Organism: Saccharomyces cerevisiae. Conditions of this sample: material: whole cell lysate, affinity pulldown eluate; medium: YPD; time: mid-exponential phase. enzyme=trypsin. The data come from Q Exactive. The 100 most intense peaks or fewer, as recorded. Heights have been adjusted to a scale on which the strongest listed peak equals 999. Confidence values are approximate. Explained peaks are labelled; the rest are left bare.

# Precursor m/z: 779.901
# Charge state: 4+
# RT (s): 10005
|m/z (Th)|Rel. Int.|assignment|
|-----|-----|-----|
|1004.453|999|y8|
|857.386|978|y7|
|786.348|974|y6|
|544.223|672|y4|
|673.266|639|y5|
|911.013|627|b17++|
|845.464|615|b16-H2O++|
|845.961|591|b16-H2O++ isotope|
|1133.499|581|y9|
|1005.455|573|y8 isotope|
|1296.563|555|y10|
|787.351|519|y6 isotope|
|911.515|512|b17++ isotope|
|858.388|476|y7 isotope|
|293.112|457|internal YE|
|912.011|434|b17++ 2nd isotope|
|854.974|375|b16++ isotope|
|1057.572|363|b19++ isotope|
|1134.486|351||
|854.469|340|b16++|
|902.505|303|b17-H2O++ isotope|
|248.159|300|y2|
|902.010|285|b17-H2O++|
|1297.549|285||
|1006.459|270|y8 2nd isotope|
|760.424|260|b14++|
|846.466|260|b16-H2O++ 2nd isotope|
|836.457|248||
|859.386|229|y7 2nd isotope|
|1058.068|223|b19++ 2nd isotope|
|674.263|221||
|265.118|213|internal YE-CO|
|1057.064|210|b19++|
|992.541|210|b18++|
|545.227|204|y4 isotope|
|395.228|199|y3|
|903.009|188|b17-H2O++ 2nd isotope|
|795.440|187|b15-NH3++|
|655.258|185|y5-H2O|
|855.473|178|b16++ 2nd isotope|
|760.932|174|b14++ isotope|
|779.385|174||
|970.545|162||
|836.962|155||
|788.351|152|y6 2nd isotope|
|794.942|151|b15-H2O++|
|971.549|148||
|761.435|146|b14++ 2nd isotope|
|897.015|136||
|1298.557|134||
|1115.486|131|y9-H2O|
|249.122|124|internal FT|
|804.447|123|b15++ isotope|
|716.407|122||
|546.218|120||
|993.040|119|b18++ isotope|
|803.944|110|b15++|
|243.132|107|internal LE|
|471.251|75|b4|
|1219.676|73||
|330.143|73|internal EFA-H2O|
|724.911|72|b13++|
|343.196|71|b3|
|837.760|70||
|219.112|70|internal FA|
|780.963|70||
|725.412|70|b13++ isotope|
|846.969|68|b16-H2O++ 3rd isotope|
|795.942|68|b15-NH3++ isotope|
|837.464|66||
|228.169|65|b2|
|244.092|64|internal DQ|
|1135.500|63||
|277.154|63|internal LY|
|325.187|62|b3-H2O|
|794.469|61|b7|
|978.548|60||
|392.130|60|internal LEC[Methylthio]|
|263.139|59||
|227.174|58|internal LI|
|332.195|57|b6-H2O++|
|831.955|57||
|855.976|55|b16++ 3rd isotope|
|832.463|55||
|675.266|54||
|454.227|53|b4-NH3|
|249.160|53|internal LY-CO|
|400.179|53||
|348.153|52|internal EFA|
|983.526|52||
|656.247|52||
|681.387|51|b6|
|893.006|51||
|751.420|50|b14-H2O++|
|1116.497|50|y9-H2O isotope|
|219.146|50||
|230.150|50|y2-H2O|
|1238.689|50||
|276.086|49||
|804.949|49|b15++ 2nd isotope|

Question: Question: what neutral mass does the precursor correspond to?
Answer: The m/z less the proton mass (1.00728), all multiplied by 4, is 3115.575 Da.

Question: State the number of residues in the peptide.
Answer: Peptide length = 27 residues.

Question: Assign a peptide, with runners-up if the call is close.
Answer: VKDQPLIRPINSSASTLYEFALEC[Methylthio]FTK, very strong

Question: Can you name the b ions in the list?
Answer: b2, b3, b4, b6, b7, b13, b14, b15, b16, b17, b18 and b19.

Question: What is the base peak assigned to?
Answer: The peak at m/z 1004.453 comes from y8, that is, the last 8 residues (FALECFTK), charge 1+.